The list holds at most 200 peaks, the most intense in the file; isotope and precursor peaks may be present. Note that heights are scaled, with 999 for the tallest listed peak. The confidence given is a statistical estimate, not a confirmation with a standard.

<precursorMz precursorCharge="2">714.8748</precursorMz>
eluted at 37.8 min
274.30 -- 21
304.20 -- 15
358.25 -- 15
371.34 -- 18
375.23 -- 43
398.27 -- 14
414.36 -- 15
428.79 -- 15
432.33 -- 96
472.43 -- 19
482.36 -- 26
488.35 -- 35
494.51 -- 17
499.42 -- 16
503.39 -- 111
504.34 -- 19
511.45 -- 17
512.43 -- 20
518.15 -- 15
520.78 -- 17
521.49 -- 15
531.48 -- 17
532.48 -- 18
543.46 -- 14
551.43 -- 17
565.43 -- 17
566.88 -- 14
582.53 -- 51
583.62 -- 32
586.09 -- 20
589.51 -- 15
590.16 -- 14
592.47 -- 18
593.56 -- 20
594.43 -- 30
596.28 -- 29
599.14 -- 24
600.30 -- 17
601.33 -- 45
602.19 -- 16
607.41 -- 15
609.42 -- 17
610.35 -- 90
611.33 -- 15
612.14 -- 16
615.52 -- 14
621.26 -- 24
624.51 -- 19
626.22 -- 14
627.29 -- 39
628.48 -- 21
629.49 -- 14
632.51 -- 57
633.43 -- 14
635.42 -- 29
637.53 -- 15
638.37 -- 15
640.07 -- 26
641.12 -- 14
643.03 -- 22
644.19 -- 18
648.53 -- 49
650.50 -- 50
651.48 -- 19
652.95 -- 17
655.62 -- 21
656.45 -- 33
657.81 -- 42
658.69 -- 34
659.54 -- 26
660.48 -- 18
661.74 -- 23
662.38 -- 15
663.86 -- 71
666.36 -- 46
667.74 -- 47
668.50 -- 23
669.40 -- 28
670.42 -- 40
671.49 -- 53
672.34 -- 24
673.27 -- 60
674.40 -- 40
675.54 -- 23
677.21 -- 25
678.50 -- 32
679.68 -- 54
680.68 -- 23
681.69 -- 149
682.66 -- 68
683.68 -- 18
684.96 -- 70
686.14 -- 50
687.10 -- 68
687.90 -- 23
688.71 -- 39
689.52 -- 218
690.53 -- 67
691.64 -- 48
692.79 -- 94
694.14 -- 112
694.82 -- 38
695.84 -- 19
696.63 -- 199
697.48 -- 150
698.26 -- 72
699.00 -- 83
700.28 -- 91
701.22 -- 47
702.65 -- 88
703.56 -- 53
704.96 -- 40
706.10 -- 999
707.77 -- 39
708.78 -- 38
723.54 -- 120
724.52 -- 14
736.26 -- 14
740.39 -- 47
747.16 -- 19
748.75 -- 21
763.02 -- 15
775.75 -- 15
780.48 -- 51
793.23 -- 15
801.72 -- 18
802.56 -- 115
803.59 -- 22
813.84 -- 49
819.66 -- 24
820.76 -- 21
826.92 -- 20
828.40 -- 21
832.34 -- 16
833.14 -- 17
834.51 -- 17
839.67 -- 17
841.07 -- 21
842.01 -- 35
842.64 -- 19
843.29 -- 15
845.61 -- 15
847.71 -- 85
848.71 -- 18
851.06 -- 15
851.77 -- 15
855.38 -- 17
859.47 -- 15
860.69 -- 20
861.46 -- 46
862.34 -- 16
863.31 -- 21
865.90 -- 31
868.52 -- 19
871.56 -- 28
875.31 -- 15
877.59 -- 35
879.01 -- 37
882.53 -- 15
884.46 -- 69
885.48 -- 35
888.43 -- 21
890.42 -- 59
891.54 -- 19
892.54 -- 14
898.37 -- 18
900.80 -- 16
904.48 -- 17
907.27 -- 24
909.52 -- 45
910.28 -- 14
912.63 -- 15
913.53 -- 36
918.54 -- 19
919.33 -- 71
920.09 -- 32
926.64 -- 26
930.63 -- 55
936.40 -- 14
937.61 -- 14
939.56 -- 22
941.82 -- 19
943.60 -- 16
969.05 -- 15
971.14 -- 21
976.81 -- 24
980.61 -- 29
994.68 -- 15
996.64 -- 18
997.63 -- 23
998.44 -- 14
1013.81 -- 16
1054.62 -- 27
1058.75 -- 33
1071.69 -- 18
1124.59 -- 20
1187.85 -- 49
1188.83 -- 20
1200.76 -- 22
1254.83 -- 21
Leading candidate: QLEQQLGEAGSLR (almost certain, 99%)
Modifications: none
Chemical formula: C59H101N19O22
Precursor error: -1.3 ppm
Cleavages seen: 8 of 12
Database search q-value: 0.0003
Protein match: Thyroid hormone receptor alpha (Thra, P63058)
Species: Mus musculus
Observed mass: 1427.735 Da
Fragment assignments: 375.23: y3, 432.33: y4, 482.36: b4-17, 503.39: y5, 504.34: y5 iso1, 610.35: b5-17, 611.33: b5-17 iso1, 632.51: y6, 633.43: y6 iso1, 689.52: y7, 690.53: y7 iso1, 706.10: p-18^2, 723.54: b6-17, 724.52: b6-17 iso1, 740.39: b6, 780.48: b7-17, 802.56: y8, 803.59: y8 iso1, 909.52: b8-17, 926.64: b8, 930.63: y9, 980.61: b9-17, 997.63: b9, 998.44: b9 iso1, 1054.62: b10, 1254.83: b12

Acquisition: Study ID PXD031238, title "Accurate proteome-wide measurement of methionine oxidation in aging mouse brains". The analysed material came from Mus musculus. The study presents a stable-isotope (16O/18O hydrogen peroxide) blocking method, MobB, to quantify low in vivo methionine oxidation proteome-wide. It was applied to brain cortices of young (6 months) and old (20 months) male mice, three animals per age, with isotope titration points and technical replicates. Conditions of this sample: strain: C57BL/6; material: brain cortex. Digestion protease: trypsin. Instrument: Orbitrap Fusion Lumos, CID. Fragment masses are of low resolution, good to about 0.5 m/z.